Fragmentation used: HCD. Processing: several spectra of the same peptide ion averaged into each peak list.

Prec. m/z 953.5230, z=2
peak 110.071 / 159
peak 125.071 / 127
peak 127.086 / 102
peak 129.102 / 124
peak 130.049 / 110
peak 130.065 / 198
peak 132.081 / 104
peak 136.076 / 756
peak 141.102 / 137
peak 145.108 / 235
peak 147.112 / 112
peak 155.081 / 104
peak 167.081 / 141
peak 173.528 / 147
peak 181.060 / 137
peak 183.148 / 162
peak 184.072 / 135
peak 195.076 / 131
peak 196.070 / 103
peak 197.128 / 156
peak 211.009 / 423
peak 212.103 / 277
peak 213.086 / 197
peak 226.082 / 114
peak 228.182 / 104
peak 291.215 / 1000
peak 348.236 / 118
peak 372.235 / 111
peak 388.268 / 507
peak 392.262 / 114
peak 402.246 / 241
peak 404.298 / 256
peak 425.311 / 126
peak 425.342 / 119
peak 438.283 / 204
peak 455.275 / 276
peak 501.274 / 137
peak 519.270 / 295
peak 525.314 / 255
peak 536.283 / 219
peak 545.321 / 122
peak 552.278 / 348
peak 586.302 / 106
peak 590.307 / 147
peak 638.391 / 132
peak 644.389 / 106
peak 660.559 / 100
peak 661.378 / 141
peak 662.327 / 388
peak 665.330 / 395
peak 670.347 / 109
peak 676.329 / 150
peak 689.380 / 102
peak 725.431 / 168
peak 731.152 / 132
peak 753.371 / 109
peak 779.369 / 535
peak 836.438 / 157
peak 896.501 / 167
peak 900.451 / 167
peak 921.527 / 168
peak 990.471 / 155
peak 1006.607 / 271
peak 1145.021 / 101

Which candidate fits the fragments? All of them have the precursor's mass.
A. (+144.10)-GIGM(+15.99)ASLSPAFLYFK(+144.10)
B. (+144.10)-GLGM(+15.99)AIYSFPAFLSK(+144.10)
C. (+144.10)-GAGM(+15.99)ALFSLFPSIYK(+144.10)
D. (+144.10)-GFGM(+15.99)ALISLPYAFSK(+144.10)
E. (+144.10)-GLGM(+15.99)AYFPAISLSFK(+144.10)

Option E, (+144.10)-GLGM(+15.99)AYFPAISLSFK(+144.10). Ion types: b and y; matched: 5 for A, 5 for B, 1 for C, 2 for D and 10 for E.

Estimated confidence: confident, 99%
Identified fragments: 136.076 is Imm-Y, 145.108 is whole tag, 291.215 is y1, 372.235 is b3, 438.283 is y2, 455.275 is y7^2, 519.270 is b4, 525.314 is y3, 590.307 is b5, 689.380 is b6-CH4SO, 725.431 is y5, 753.371 is b6, 836.438 is b7-CH4SO, 921.527 is precursor-CH4SO^2, 1006.607 is y8